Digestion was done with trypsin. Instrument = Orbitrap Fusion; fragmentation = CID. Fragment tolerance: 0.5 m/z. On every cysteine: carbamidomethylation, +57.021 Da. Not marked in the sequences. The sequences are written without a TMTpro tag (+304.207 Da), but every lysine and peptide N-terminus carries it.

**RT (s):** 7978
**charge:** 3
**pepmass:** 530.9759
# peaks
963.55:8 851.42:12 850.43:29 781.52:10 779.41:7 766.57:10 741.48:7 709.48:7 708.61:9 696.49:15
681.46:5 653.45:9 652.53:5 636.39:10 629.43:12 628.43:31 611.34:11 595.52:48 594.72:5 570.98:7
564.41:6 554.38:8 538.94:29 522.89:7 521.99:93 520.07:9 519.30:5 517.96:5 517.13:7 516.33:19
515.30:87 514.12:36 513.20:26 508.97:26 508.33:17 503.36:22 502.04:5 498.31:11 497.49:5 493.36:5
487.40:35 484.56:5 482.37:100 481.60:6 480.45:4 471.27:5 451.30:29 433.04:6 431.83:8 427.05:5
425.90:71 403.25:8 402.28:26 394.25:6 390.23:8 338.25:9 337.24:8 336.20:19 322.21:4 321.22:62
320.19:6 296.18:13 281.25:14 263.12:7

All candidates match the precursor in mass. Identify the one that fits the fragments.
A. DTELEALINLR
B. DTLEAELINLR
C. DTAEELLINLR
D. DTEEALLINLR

Option D.

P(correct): 0.99
Labelled peaks:
y3	402.28
y3 iso1	403.25
b5^2+	425.90
y8^2+	471.27
b6^2+	482.37
a2	493.36
y4-17	498.31
b2-18	503.36
y4	515.30
y4 iso1	516.33
b7^2+	538.94
b8^2+	595.52
y5	628.43
y5 iso1	629.43
b9^2+	652.53
y6	741.48
b4	779.41
b5	850.43
b5 iso1	851.42
b6	963.55